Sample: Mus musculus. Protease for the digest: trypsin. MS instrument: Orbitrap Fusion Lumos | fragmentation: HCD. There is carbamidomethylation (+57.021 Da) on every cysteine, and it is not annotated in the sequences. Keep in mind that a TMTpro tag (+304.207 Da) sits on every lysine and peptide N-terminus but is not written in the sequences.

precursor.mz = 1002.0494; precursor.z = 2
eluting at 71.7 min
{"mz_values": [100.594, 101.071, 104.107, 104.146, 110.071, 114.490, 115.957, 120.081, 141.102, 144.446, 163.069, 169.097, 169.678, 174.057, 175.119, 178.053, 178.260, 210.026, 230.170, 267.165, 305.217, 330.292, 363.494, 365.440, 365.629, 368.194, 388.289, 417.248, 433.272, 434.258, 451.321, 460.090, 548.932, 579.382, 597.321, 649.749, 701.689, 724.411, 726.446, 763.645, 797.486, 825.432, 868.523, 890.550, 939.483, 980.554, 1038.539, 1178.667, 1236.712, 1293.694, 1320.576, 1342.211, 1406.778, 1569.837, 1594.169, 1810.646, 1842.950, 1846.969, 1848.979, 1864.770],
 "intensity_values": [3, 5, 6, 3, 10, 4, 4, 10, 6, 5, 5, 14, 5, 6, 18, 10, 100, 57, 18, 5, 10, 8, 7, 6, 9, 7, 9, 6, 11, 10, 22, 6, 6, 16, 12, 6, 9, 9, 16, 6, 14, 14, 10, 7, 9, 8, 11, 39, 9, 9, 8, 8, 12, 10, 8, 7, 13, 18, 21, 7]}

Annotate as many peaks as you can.
175.119 → y1 +R
417.248 → y3 +LE
724.411 → y6 +GHI
1178.667 → y10
1293.694 → y11 +D
1406.778 → y12 +L
1569.837 → y13 +Y
434.258 → b1 +E
597.321 → b2 +Y
825.432 → b4 +LD
939.483 → b5 +N
1038.539 → b6 +V
101.071 → immonium Q
110.071 → immonium H
305.217 → whole tag

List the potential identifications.
1. EYLDNVQLGHILER 0.99

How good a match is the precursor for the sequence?
The error is +1.7 ppm, given a calculated m/z of 1002.0477.

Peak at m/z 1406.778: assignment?
At m/z 1406.778: y12, corresponding to the last 12 residues (LDNVQLGHILER), charge 1+.